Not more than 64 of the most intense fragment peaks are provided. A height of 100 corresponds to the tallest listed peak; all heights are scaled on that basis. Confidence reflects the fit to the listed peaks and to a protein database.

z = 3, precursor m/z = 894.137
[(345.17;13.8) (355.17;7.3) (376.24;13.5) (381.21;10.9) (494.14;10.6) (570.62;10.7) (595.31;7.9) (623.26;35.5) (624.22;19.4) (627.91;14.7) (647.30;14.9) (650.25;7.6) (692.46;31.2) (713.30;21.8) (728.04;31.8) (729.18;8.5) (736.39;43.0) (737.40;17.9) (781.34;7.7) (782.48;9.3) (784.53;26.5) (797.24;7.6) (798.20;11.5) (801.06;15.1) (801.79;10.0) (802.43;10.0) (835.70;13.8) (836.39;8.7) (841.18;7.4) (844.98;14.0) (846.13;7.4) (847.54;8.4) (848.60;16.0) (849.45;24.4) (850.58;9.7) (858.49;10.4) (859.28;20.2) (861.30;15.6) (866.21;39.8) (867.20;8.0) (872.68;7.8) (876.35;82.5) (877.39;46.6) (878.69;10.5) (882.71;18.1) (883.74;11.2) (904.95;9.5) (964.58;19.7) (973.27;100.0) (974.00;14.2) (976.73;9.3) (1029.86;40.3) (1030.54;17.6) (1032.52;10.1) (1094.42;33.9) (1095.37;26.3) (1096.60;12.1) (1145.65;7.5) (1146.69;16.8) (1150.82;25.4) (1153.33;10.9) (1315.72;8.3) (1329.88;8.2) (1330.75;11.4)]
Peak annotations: y1 = 376.24 | b1 = 381.21 | b2 = 494.14 | y5^2+ = 570.62 | a3 = 595.31 | b3 = 623.26 | b3 iso1 = 624.22 | y6^2+ = 627.91 | y7^2+ = 692.46 | y8^2+ = 728.04 | b4 = 736.39 | b4 iso1 = 737.40 | y4 = 782.48 | y9^2+ = 784.53 | y10^2+ = 849.45 | y12^2+ = 973.27 | y13^2+ = 1029.86 | y14^2+ = 1094.42 | y15^2+ = 1150.82 | b15^2+ = 1153.33
Rank 1: (tmt)-C(triox)LELFTELAEDK(tmt)ENYK(tmt), probability 0.90
Modifications: a TMT 6/10/11-plex tag on the N-terminus, trioxidation on C1, a TMT 6/10/11-plex tag on K12 and a TMT 6/10/11-plex tag on K16; Backbone bonds with an ion: 12 of 15; Protein match: Heat shock protein HSP 90-alpha (HSP90AA1, P07900)

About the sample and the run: organism=Homo sapiens. Conditions of this sample: fraction: 5. Proteins were cut into peptides with trypsin. Instrument: Orbitrap Fusion Lumos; fragmentation: CID. Fragment masses are of low resolution, good to about 0.5 m/z.